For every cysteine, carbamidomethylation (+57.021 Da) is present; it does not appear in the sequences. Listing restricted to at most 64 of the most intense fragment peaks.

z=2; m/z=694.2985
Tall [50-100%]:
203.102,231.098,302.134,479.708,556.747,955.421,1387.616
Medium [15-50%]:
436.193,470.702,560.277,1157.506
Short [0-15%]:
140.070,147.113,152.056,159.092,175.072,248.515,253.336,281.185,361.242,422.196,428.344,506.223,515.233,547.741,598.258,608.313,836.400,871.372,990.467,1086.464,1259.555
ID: TEAMN(+0.98)TMCSTLK - very likely
Modifications: deamidation on N5
Molecular formula: C54H94N14O22S3
Calculated monoisotopic mass: 1386.5829 Da
Error: -0.3 ppm
Explained intensity: 52%
Bond coverage: 6 of 11
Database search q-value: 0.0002
Neutral mass: 1386.582 Da
Residues whose order the peaks leave open: T1-E2, N5-M7, C8-S9, T10-L11
Fragment annotation: 147.113 (y(1)); 361.242 (y(3)); 608.313 (y(5)); 955.421 (y(8)); 1086.464 (y(9)); 1157.506 (y(10)); 231.098 (b(2)); 302.134 (b(3)); 203.102 (a(2))

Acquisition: The sample under study is from Caenorhabditis elegans. The sample: material: whole worm lysate, RNA bait pulldown; time: gravid adult; medium: NGM plates with E. coli HB101. The digesting enzyme was trypsin. Tandem mass spectra were obtained on Q Exactive. Fragments with a clear isotope pattern were recalculated as singly charged ions.